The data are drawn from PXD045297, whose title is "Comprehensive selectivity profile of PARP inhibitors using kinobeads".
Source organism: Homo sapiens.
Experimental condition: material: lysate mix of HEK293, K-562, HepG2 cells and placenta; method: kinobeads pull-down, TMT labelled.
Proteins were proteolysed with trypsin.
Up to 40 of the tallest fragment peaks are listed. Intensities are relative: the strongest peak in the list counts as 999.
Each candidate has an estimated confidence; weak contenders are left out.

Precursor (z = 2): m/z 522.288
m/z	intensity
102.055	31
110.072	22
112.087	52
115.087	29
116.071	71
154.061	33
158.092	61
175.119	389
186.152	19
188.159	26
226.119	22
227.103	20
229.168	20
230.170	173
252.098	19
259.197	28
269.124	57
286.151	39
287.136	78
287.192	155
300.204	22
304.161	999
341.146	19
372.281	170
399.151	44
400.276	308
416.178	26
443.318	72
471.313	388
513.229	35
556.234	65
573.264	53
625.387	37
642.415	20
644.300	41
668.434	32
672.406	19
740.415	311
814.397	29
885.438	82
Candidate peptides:
1) (tmt)-GIAPGDER, probability 0.99
Mods: a TMT 6/10/11-plex tag on the N-terminus
Formula: C41[13C]4H75N12[15N]O15
Theoretical neutral mass: 1042.5610 Da
Share of listed intensity explained: 86%
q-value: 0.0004
Protein: DNA-dependent protein kinase catalytic subunit (PRKDC, P78527)
Protein positions: 1490-1497
Protein's organism: Homo sapiens
Measured neutral mass: 1042.561 Da
Order taken from the database: P4-G5
Assignments: 304.161 (y(2)) | 175.119 (y(1)) | 471.313 (b(3)) | 740.415 (b(6)) | 400.276 (b(2)) | 230.170 (tag ion) | 372.281 (a(2)) | 287.192 (b(1)) | 287.136 (y(5)(2+)) | 443.318 (a(3)) | 556.234 (y(5)-NH3) | 158.092 (y(1)-NH3) | 573.264 (y(5)) | 112.087 (imm R-NH3) | 399.151 (internal-PGDE) | 644.300 (y(6)) | 286.151 (y(2)-H2O) | 625.387 (b(5)) | 102.055 (imm E) | 259.197 (a(1)) | 226.119 (internal-APG) | 341.146 (internal-APGD)